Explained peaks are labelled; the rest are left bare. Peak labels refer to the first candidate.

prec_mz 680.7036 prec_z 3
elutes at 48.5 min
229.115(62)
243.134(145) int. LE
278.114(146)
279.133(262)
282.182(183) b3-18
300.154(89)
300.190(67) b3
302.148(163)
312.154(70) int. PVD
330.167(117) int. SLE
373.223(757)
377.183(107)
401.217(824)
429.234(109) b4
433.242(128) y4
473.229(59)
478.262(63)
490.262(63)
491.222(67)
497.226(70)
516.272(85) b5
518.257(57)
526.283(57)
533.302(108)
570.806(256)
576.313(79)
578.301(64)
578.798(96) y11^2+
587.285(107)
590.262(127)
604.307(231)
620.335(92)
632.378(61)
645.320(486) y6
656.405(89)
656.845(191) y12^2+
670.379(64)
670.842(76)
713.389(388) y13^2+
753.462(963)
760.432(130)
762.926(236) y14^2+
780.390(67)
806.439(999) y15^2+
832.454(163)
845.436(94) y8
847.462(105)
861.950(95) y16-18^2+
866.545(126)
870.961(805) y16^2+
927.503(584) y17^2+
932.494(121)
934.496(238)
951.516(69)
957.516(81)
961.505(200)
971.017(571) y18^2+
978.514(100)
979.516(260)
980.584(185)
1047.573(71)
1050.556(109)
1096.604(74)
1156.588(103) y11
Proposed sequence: VSLESVIRPVDSLPDNTAK
Certainty: 99%
Monoisotopic mass: 2039.0899 Da
Error: -0.4 ppm
Intensity explained: 43%
Bonds covered: 11 of 18
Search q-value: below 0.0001
Source protein: Amine oxidase (AT9943_LOCUS9240, A0A7G2EJF8)

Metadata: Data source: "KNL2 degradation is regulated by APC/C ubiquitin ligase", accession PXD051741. Species sampled: Arabidopsis thaliana. Conditions of this sample: extract: IgG bead affinity purification, in-gel tryptic digest. Digest: trypsin. Instrument for these spectra: maXis.